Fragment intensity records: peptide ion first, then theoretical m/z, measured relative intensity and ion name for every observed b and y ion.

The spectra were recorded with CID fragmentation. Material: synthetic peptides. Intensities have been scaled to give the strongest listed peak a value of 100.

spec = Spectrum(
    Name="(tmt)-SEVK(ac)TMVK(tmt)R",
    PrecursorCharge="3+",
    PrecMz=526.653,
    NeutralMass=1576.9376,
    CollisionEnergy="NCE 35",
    masses=np.array([175.119,316.226,317.202,358.213,381.747,408.737,432.270,446.245,474.257,517.323,532.377,545.313,566.857,631.445,702.420,715.419,762.486,816.466,863.533,947.507,1033.639,1046.575]),
    heights=np.array([12,4,5,5,6,16,6,25,11,14,2,21,58,21,100,15,3,15,4,7,2,4]),
    annotation=["y1","y3^2+","b1","b4^2+","y4^2+","b5^2+","y5^2+","b2","b6^2+","y6^2+","y2","b3","y7^2+","y3","b8^2+","b4","y4","b5","y5","b6","y6","b7"]
)

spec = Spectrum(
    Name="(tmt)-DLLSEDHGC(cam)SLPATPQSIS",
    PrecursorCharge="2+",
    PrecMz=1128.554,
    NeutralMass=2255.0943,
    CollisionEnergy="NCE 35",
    masses=np.array([345.197,434.225,458.281,531.277,571.365,628.793,632.325,658.397,672.309,677.825,703.362,728.851,735.338,777.377,787.440,799.859,800.415,812.896,843.375,863.419,902.467,911.946,913.499,956.459,975.975,1000.531,1019.491,1039.526,1076.033,1096.547,1160.562,1217.583,1256.578,1343.610,1354.642,1456.694,1469.669,1553.747,1598.712,1624.784,1685.744,1725.832,1798.828,1911.912]),
    heights=np.array([7,1,2,25,4,3,6,3,1,15,1,5,1,3,8,3,42,15,1,21,22,2,8,8,19,4,20,16,45,100,1,3,9,8,6,74,3,2,2,18,3,32,1,5]),
    annotation=["b1","y4","b2","y5","b3","b9^2+","y6","b4","b10^2+","y13^2+","y7","b11^2+","y14^2+","b12^2+","b5","y15^2+","y8","b13^2+","y16^2+","b14^2+","b6","b15^2+","y9","y18^2+","b16^2+","y10","b17^2+","b7","b18^2+","b8","y11","y12","b9","b10","y13","b11","y14","b12","y15","b13","y16","b14","y17","y18"]
)

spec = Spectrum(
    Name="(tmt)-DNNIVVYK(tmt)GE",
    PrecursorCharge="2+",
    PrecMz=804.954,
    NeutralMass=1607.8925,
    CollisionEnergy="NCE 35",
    masses=np.array([345.197,459.240,562.340,573.283,686.367,702.916,725.403,731.427,785.435,824.472,884.504,923.540,1036.624,1047.567,1150.667,1264.710]),
    heights=np.array([31,9,31,38,53,100,79,43,56,58,62,77,19,22,13,40]),
    annotation=["b1","b2","y3","b3","b4","b8^2+","y4","b9^2+","b5","y5","b6","y6","y7","b7","y8","y9"]
)